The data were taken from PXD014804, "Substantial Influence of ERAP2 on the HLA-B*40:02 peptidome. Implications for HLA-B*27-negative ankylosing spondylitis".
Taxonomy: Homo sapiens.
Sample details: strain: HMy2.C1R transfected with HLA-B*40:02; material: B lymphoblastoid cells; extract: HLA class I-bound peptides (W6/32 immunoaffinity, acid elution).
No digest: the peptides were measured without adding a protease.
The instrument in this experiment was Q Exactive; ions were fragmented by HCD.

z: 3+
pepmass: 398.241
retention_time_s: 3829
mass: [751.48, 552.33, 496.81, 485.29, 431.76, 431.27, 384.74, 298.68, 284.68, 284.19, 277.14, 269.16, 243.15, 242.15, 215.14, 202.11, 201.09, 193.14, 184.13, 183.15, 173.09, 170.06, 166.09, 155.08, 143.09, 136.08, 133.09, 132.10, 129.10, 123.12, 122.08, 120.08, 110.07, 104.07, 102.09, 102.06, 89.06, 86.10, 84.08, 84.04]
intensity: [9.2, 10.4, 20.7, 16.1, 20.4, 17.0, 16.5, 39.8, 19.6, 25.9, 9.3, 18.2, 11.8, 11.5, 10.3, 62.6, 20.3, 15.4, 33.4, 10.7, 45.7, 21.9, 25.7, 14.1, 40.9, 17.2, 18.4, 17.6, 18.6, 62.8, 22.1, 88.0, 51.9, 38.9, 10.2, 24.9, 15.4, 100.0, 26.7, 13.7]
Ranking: {"AEIQQKILHL": "fairly high"}
Formula: C54H93N15O15; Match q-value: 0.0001; Protein: Dipeptidyl peptidase 1 (CTSC, P53634)
Ions assigned:
imm E-H2O 84.04
imm K-NH3 84.08
imm L/I 86.10
imm E 102.06
imm H 110.07
y1+ 132.10
a2+ 173.09
b2+ 201.09
y2+ 269.16
y7-NH3++ 431.76
y8++ 496.81
y9-H2O++ 552.33
y6+ 751.48